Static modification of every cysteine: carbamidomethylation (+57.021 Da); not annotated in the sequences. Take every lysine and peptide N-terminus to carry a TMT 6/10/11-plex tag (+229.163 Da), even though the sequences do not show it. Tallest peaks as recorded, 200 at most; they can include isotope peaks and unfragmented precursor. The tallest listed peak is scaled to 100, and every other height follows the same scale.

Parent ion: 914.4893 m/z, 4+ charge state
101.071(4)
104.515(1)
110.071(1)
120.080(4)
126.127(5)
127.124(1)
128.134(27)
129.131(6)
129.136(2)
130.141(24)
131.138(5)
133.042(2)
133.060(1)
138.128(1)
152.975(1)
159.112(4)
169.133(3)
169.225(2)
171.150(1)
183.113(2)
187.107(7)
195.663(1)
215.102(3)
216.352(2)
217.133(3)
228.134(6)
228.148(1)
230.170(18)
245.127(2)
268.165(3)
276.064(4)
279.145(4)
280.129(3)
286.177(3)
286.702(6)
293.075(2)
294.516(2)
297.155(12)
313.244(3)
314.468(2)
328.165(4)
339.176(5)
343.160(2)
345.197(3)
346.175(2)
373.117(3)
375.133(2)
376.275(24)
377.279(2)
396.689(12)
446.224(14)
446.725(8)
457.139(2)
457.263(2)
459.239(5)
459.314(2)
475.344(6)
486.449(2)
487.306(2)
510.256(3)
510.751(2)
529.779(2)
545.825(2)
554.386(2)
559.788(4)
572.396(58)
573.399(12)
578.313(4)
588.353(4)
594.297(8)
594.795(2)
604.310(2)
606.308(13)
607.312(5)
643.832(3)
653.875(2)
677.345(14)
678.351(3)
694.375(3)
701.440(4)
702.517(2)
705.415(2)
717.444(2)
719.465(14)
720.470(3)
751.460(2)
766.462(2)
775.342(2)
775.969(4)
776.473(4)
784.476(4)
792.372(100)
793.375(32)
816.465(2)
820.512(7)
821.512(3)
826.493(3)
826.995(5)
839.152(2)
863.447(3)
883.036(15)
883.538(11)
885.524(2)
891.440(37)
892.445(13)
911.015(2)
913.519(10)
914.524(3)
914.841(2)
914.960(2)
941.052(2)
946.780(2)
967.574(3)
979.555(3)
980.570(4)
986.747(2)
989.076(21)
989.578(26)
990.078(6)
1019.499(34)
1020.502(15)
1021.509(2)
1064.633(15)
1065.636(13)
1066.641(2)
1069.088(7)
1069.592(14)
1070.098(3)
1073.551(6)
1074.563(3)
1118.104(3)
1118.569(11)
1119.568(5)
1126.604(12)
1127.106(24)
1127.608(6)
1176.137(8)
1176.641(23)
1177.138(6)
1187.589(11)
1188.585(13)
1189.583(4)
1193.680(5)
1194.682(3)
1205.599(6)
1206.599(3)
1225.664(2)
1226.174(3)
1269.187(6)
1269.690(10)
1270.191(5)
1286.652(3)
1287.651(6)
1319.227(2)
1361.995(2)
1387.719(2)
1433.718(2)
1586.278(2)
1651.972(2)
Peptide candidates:
1. DNFADVQVSVVDCPDLTKEPFTFPVK: 99%
Monoisotopic mass: 3653.9260 Da
Precursor mass error: +0.6 ppm
Bonds covered: 24 of 25
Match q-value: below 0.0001
Protein: Chromosome 11 open reading frame 54 (CD1H11orf54, A0ABI7XIT2)
Species: Felis catus
Residues the ladder does not order: P14-D15
Peak identities: 101.071 Q immonium | 120.080 F immonium | 126.127 reporter ion | 127.124 reporter ion | 128.134 reporter ion | 129.131 reporter ion | 129.136 reporter ion | 130.141 reporter ion | 131.138 reporter ion | 133.042 C(cam) immonium | 159.112 int VS-CO | 187.107 int VS | 215.102 int DV | 217.133 int PF-CO | 228.134 int VQ | 230.170 cleaved tag | 245.127 int PF | 268.165 int VSV-H2O | 276.064 int DC | 286.177 int VSV | 286.702 y3++ | 328.165 int PFT-H2O | 343.160 int DVQ | 345.197 b1+ | 346.175 int PFT | 373.117 int DCP | 375.133 int VDC | 376.275 y1+ | 377.279 y1+ isotope | 459.239 b2+ | 459.314 int TK | 475.344 y2+ | 487.306 int KE | 554.386 y3-H2O+ | 572.396 y3+ | 573.399 y3+ isotope | 578.313 a3+ | 588.353 int TKE | 606.308 b3+ | 607.312 b3+ isotope | 677.345 b4+ | 678.351 b4+ isotope | 701.440 int LTKE | 719.465 y4+ | 720.470 y4+ isotope | 775.342 b5-NH3+ | 775.969 y9++ | 776.473 y9++ isotope | 784.476 int PDLTK | 792.372 b5+ | 793.375 b5+ isotope | 820.512 y5+ | 821.512 y5+ isotope | 826.493 y10++ | 826.995 y10++ isotope | 863.447 a6+ | 883.036 y11++ | 883.538 y11++ isotope | 891.440 b6+ | 892.445 b6+ isotope | 913.519 int PDLTKE | 914.524 int PDLTKE isotope | 967.574 y6+ | 980.570 y13-NH3++ | 989.076 y13++ | 989.578 y13++ isotope | 990.078 y13++ 2nd isotope | 1019.499 b7+ | 1020.502 b7+ isotope | 1021.509 b7+ 2nd isotope | 1064.633 y7+ | 1065.636 y7+ isotope | 1066.641 y7+ 2nd isotope | 1069.088 y14++ | 1069.592 y14++ isotope | 1070.098 y14++ 2nd isotope | 1118.569 b8+ | 1119.568 b8+ isotope | 1126.604 y15++ | 1127.106 y15++ isotope | 1127.608 y15++ 2nd isotope | 1176.137 y16++ | 1176.641 y8-NH3+ | 1187.589 b9-H2O+ | 1188.585 b9-H2O+ isotope | 1189.583 b9-H2O+ 2nd isotope | 1193.680 y8+ | 1194.682 y8+ isotope | 1205.599 b9+ | 1206.599 b9+ isotope | 1225.664 y17++ | 1226.174 y17++ isotope | 1269.187 y18++ | 1269.690 y18++ isotope | 1270.191 y18++ 2nd isotope | 1286.652 b10-H2O+ | 1287.651 b10-NH3+ | 1651.972 y10+

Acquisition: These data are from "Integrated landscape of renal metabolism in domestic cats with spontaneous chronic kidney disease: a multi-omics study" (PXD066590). The sample material stems from Felis catus. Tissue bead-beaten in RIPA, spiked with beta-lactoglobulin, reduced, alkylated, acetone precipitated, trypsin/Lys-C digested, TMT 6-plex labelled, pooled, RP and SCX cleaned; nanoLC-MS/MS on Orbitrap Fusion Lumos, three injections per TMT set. Sample details: material: kidney medulla. The digesting enzyme was trypsin. The instrument was Orbitrap Fusion Lumos.